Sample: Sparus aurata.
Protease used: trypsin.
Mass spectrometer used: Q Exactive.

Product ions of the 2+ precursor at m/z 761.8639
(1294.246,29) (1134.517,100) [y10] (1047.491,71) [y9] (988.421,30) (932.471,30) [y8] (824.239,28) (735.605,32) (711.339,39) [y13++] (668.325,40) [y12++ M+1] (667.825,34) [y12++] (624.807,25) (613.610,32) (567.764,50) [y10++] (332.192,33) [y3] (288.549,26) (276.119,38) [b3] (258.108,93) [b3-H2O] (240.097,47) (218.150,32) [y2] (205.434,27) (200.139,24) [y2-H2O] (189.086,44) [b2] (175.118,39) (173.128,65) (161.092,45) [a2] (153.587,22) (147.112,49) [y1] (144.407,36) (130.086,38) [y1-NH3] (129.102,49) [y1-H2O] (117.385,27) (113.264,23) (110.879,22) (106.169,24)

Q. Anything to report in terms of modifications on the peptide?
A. The answer is no.

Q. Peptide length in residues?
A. 14 residues in total.

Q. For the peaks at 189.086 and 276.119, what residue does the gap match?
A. The separation is 87.033, consistent with serine (S) at residue mass 87.032.

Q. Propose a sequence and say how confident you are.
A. TSSLSDDDKLENAK
Estimated probability: 0.99

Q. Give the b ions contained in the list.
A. b2 and b3.

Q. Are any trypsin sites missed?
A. Yes; the enzyme missed 1, after K9.

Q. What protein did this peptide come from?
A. Plastin-3 (PLS3, A0A671X3I5), residues 573 to 586.

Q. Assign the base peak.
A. What appears at m/z 1134.517 is y10, namely the last 10 residues (SDDDKLENAK), charge 1+.